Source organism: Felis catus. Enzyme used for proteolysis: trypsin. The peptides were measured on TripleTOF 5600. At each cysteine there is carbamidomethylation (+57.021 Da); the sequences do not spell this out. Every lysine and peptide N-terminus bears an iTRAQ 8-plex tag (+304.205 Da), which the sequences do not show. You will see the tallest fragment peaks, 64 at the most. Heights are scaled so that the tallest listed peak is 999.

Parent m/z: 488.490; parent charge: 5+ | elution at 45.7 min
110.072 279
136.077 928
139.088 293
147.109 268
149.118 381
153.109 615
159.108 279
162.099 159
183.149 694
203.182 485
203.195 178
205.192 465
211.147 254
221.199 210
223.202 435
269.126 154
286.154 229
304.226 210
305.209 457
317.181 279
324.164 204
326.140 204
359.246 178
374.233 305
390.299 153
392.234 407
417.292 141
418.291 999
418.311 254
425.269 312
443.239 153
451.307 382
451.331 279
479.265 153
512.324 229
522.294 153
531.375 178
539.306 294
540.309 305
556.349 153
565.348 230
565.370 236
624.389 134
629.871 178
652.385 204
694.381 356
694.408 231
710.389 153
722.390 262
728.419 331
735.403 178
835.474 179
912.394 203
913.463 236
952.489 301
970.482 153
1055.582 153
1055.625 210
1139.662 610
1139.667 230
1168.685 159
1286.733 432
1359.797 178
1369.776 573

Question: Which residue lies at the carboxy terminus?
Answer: K, that is, lysine.

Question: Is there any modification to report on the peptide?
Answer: Nope.

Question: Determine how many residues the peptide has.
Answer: 15 amino acid residues.

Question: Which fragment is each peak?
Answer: 451.307 is y1, 565.370 is y2, 728.419 is y3, 418.291 is b1, 531.375 is b2, 1139.667 is b7, 1286.733 is b8, 694.408 is b9^2, 1369.776 is b9-H2O, 390.299 is a1, 136.077 is imm(Y), 305.209 is tag ion

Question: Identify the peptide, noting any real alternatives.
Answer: LLERPPEFTLPLYNK
Conf.: very strong, 99%

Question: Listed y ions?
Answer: y1, y2 and y3.

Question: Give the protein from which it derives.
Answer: Titin (TTN, A0ABI8A553), residues 33828 to 33842.

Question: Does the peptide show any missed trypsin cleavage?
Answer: No missed cleavages.